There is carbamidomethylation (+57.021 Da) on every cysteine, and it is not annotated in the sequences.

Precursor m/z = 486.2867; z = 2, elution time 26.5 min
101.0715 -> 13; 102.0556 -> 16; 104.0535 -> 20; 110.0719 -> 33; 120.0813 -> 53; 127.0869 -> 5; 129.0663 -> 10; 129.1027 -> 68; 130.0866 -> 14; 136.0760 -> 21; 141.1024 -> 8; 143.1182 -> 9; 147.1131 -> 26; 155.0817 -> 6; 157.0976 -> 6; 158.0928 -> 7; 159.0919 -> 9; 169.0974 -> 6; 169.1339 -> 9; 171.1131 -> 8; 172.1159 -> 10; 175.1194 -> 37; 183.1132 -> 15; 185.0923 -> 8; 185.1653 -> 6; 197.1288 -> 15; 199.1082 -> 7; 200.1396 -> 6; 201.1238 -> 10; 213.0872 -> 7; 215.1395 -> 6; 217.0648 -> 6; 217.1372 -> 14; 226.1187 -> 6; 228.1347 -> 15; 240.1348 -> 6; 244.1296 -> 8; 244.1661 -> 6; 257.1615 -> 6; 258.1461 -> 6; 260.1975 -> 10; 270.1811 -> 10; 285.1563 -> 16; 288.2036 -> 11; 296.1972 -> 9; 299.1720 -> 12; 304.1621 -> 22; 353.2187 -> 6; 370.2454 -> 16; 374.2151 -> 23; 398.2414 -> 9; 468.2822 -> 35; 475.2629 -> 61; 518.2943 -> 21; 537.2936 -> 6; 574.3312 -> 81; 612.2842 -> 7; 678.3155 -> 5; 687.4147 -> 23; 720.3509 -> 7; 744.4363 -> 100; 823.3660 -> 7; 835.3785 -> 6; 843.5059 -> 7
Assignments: 175.1194: y1, 374.2151: y4, 475.2629: y5, 574.3312: y6, 687.4147: y7, 744.4363: y8, 843.5059: y9, 129.0663: b2, 228.1347: b3, 285.1563: b4, 398.2414: b5, 158.0928: y1-NH3, 101.0715: a2, 200.1396: a3, 257.1615: a4, 370.2454: a5, 240.1348: int VTG-H2O, 258.1461: int VTG, 270.1811: int VGL
Candidate peptides:
#1 GAVGLVTGAAR: 0.99
Mods: none; Molecular formula: C41H74N14O13; Calculated monoisotopic mass: 970.5560 Da; Precursor mass error: +2.9 ppm; Explained intensity: 43%; Protein: 15-hydroxyprostaglandin dehydrogenase [NAD(+)] (LOC116289825, A0A6P8HAI3); Observed mass: 970.559 Da; Order not fixed by the main ion series: G1-A2, G8-A10

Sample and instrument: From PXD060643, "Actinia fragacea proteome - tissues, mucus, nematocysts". Sampled organism(s): Actinia fragacea. Conditions of this sample: extract: SDT buffer protein extract, trypsin digest. Digested with trypsin. Run on Q Exactive HF, fragmented with HCD.